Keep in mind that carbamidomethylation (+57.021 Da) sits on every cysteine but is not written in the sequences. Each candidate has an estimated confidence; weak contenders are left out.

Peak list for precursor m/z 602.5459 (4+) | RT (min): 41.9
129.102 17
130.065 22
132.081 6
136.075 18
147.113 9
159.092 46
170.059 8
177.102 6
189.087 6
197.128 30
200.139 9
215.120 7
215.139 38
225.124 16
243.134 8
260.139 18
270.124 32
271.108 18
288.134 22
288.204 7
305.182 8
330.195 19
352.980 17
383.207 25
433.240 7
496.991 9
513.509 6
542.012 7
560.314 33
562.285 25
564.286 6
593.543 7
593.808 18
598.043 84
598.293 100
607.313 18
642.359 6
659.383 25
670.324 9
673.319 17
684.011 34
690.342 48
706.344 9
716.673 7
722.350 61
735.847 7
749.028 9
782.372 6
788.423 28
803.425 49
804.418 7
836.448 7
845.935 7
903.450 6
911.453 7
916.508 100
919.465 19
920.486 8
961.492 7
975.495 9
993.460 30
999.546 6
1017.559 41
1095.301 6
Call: ELDTEEKRLDQMMEVERQK
Posterior probability: 99%
Modified residues: none
Calculated mass: 2406.1519 Da
Mass error: +1.1 ppm
Matched intensity: 42%
Cleavages seen: 9 of 18
Observed mass: 2406.154 Da
Order not fixed by the main ion series: E1-L2, T4-E5, K7-M12, E16-Q18
Marked peaks: {"precursor-NH3^4+": 598.293, "precursor-H2O^4+": 598.043, "y17^3+": 722.350, "a2": 215.139, "y16^3+": 684.011, "y4": 560.314, "y6": 788.423, "y5": 659.383, "y5^2+": 330.195, "y7": 919.465, "y14^3+": 607.313, "y1-H2O": 129.102, "b2-H2O": 225.124, "b11-H2O^2+": 670.324, "y1": 147.113, "b2": 243.134, "y13^2+": 845.935, "y17^4+": 542.012, "b12-H2O^2+": 735.847, "y5-NH3": 642.359}

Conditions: Derived from Homo sapiens. The proteins underwent trypsin digestion. Method used for fragmentation: HCD.